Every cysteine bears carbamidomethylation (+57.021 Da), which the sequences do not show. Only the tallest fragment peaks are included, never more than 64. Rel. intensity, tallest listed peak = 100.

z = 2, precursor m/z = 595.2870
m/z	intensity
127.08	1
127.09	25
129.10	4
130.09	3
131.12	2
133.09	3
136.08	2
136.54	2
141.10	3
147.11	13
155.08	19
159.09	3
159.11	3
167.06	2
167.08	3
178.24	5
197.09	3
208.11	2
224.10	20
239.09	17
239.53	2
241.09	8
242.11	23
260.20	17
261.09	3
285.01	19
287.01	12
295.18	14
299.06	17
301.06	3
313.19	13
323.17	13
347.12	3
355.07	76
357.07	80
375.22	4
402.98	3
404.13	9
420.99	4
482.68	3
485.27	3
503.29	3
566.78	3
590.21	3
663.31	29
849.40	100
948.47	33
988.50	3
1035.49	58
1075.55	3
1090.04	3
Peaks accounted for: 147.11 y1 +K, 260.20 y2 +L, 375.22 y3 +D, 503.29 y4 +Q, 663.31 y5 +C, 849.40 y6 +W, 948.47 y7 +V, 1035.49 y8 +S, 566.78 y9^2+ +P, 155.08 b2 +GP, 242.11 b3 +S, 129.10 y1-H2O, 130.09 y1-NH3, 485.27 y4-H2O, 224.10 b3-H2O, 323.17 b4-H2O, 127.09 a2, 347.12 internal-WC, 404.13 internal-CQD, 590.21 internal-WCQD, 159.09 imm W
What it could be:
#1 GPSVWCQDLK, 0.99
Modified residues: only the fixed ones; Elemental formula: C52H80N14O16S; Theoretical neutral mass: 1188.5597 Da; Backbone bonds with an ion: 9 of 9; Protein: Pulmonary surfactant-associated protein B (LOC113497828, A0A7E5VYH6); Residues: 31-40; Species: Trichoplusia ni; Residues the ladder does not order: none

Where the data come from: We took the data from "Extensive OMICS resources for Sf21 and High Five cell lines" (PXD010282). Organisms in this study: Spodoptera frugiperda and Trichoplusia ni. Digestion protease: trypsin. Fragment m/z values are singly charged equivalents where a charge could be assigned, and as recorded otherwise.